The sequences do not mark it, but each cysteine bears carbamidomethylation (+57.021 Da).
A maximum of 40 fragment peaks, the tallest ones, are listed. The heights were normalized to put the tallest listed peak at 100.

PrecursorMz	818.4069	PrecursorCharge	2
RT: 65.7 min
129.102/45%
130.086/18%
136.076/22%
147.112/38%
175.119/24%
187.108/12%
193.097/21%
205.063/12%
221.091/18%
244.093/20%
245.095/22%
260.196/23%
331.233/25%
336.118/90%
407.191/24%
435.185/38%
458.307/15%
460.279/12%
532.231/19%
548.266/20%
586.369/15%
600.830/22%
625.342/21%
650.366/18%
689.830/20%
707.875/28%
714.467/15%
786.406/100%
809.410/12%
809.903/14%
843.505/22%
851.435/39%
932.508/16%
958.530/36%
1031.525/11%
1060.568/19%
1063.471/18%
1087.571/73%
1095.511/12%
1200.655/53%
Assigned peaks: [(147.11, "y1 +K"), (260.20, "y2 +I"), (331.23, "y3 +A"), (460.28, "y4 +E"), (932.51, "y8"), (1060.57, "y9 +Q"), (205.06, "b2 +GM(ox)"), (532.23, "b9²⁺"), (129.10, "y1-H2O"), (130.09, "y1-NH3"), (786.41, "precursor-CH4SO²⁺"), (809.41, "precursor-H2O²⁺")]
Putative peptide: GM(ox)QDKQMEVLEAIK
P(correct): 99%
Modified residues: oxidation on M2; Monoisotopic mass: 1634.8008 Da; Precursor mass error: -0.9 ppm; Matched intensity: 31%; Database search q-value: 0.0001; Measured neutral mass: 1634.799 Da; Order taken from the database: G1-M2, Q3-K5, M7-V9

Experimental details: The peptides result from digestion with trypsin.